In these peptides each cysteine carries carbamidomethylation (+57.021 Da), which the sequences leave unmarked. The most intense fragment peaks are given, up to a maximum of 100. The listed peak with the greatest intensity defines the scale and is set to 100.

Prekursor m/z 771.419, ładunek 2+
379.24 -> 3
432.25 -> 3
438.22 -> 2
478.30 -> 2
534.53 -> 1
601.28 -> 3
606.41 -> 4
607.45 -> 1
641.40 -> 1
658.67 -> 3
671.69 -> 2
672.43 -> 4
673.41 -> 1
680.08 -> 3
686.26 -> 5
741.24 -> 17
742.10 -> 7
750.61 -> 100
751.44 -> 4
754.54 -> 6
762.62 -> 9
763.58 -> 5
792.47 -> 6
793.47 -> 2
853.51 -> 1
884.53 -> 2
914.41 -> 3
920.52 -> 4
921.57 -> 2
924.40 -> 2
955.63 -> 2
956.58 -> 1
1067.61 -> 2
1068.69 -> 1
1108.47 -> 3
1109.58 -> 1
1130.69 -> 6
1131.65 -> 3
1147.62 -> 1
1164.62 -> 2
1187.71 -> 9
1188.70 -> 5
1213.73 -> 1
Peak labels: y4+ 601.28 | y5+ 672.43 | y8+ 955.63 | y8++ 478.30 | y12++ 686.26 | b6+ 658.67 | precursor-H2O++ 762.62 | y5+ isotope 673.41 | y8+ isotope 956.58
Match: [+43.0058]-QSISKALVAYYQK
Conf.: very weak, 25%
Next best: QSISK[+43.0058]ALVAYYQK [very weak, 15%]
The site of the modification is ambiguous.
Measured neutral mass: 1540.823 Da

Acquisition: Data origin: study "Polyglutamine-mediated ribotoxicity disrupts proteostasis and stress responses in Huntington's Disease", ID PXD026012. Species in the dataset: Homo sapiens and Mus musculus. Sample details: method: CID, ion trap MS/MS peak list (MaxQuant). The protein sample was treated with trypsin for digestion. Fragment m/z values are accurate only to about 0.5.